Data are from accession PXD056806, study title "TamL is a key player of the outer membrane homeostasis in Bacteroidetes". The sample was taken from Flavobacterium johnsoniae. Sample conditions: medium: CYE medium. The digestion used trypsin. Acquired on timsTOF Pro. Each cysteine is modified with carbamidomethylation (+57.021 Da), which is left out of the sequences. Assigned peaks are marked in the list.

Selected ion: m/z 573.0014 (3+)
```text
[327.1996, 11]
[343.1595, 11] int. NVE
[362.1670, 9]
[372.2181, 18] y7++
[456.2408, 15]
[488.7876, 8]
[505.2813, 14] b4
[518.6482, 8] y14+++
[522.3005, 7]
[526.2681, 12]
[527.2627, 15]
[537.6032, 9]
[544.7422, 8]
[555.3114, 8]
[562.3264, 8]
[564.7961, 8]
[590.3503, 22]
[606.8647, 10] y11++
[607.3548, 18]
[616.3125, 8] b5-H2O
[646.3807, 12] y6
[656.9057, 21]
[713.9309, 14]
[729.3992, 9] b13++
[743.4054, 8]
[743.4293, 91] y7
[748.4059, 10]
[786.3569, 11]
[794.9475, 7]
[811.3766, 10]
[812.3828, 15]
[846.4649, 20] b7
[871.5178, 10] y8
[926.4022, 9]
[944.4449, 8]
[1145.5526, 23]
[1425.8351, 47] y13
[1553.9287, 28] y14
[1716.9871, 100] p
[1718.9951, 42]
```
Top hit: YKNVELVKPSGLELK - 99%
Precursor mass error: +0.1 ppm
Bond coverage: 7 of 14
Protein match: Small ribosomal subunit protein uS5 (rpsE, A0A1J7BX65)
Protein positions: 4-18
Residues whose order the peaks leave open: N3-V4, E5-V7, S10-E13, L14-K15